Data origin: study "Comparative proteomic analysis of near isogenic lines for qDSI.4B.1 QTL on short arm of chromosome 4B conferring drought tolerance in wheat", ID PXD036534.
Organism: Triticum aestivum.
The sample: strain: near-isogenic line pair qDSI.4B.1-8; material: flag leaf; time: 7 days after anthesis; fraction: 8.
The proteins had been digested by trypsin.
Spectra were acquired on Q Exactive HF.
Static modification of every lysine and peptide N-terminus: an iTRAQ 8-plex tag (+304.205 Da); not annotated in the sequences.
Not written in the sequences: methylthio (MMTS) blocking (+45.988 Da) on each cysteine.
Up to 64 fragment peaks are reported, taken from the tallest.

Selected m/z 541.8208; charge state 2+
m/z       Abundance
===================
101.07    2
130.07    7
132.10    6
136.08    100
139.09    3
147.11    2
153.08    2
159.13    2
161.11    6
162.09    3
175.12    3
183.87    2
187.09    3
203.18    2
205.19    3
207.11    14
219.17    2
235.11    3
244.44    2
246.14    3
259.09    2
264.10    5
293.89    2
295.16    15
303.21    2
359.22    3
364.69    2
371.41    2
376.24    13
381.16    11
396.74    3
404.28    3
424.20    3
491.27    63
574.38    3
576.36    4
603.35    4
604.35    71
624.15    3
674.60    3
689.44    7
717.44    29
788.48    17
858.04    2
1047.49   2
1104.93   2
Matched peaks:
- 132.10: y1
- 295.16: y2
- 376.24: b1
- 491.27: b2
- 604.35: b3
- 717.44: b4
- 788.48: b5
- 576.36: a3
- 689.44: a4
- 207.11: int(AY-CO)
- 235.11: int(AY)
- 136.08: immonium Y
Ranking:
1) ADLIAYL (0.99)
PTMs: only the fixed ones | Chemical formula: C44[13C]7H83N10[15N]O14 | Precursor mass error: -5.1 ppm | Explained intensity: 76% | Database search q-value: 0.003 | Observed mass: 1081.627 Da | Cleavage: one end was not made by the enzyme